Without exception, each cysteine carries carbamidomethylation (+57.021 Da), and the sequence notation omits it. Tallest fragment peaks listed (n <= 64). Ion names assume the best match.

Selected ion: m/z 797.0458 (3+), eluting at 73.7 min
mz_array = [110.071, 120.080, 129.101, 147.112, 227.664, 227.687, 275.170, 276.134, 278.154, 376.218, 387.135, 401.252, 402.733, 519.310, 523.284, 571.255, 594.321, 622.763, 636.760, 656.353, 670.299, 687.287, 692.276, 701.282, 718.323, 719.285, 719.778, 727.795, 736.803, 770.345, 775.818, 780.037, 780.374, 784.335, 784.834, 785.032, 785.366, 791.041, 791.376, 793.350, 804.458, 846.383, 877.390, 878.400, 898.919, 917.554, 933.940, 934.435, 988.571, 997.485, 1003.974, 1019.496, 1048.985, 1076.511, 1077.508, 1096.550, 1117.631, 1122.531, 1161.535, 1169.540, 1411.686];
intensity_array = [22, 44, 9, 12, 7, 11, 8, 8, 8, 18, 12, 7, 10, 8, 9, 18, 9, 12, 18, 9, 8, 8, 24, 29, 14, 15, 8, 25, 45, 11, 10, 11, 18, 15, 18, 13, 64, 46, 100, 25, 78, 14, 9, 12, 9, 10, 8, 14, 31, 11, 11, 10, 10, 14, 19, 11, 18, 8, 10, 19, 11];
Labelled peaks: 147.112 [y1 +K], 275.170 [y2 +Q], 376.218 [y3 +T], 523.284 [y4 +F], 594.321 [y5 +A], 804.458 [y7 +PL], 402.733 [y7^2], 917.554 [y8 +L], 988.571 [y9 +A], 1117.631 [y10 +E], 656.353 [y12^2 +GH], 636.760 [b11^2], 701.282 [b12^2 +E], 736.803 [b13^2 +A], 793.350 [b14^2 +L], 933.940 [b17^2 +PLA], 129.101 [y1-H2O], 692.276 [b12-H2O^2], 727.795 [b13-H2O^2], 784.335 [b14-H2O^2], 784.834 [b14-NH3^2], 1048.985 [b19-H2O^2], 791.041 [precursor-H2O^3], 791.376 [precursor-NH3^3], 110.071 [imm H], 120.080 [imm F], 934.435 [b17^2 iso1]
Ranked matches: {"KGETFSCM[+15.9949]VGHEALPLAFTQK and a sodium ion in place of a proton (+21.982 Da), position not fixed by the fragments": "90%"}

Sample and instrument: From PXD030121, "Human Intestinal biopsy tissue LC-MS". Source species: Homo sapiens. Proteomic analysis of colon biopsy tissue from ulcerative colitis patients, comparing responders and non-responders to infliximab, and severe versus mild disease without infliximab history. The aim is to identify candidate drug targets and predictors of non-response to infliximab. Conditions of this sample: material: colon biopsy tissue; clinical group: severe ulcerative colitis; treatment: none (no infliximab history). Digestion of the proteins employed trypsin. Spectra from Orbitrap Exploris 480, fragmentation method HCD.